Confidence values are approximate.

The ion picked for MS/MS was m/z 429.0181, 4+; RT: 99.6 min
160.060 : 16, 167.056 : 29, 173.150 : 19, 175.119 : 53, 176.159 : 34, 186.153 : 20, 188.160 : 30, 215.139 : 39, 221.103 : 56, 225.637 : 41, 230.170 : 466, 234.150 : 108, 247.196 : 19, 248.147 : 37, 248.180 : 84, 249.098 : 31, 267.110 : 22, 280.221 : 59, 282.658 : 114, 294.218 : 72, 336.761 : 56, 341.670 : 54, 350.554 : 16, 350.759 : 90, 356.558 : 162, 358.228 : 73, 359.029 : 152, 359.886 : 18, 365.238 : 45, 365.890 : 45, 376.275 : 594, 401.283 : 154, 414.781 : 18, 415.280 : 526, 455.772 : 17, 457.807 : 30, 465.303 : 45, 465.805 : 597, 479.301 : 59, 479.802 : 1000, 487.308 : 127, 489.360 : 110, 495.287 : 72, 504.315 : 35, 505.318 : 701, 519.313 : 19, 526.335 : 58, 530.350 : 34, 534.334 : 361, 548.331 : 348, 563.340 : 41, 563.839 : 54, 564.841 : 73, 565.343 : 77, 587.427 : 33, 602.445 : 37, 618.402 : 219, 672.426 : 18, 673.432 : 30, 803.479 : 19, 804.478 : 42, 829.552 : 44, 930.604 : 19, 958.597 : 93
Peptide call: [TMT6plex]-K[TMT6plex]LEEHLEK[TMT6plex] (0.99)
Modified residues: a TMT 6/10/11-plex tag on the N-terminus, a TMT 6/10/11-plex tag on K1 and a TMT 6/10/11-plex tag on K8 | Molecular formula: C69[13C]12H136N15[15N]3O21 | Monoisotopic mass: 1712.0441 Da | Share of listed intensity explained: 57% | Backbone bonds with an ion: 7 of 7 | Protein's organism: Homo sapiens | Measured neutral mass: 1712.043 Da | Residues whose order the peaks leave open: none
Fragment annotation: [(230.170, "tag ion"), (249.098, "internal EH-H2O"), (267.110, "internal EH"), (294.218, "b1 2+"), (350.759, "b2 2+"), (365.890, "b5 3+"), (376.275, "y1"), (415.280, "b3 2+"), (479.802, "b4 2+"), (487.308, "y2-H2O"), (505.318, "y2"), (548.331, "b5 2+"), (587.427, "b1"), (618.402, "y3"), (829.552, "b3"), (930.604, "a4"), (958.597, "b4")]

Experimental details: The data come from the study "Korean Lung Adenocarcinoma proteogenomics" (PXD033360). Material from Homo sapiens was analysed. Conditions of this sample: material: lung tissue; clinical group: never-smoker lung adenocarcinoma without EGFR or ALK alteration; extract: tryptic peptides, high-pH reversed-phase fraction, global proteome; fraction: 19. Protease used: trypsin. The peptide ions were fragmented by HCD; the mass spectrometer was Q Exactive.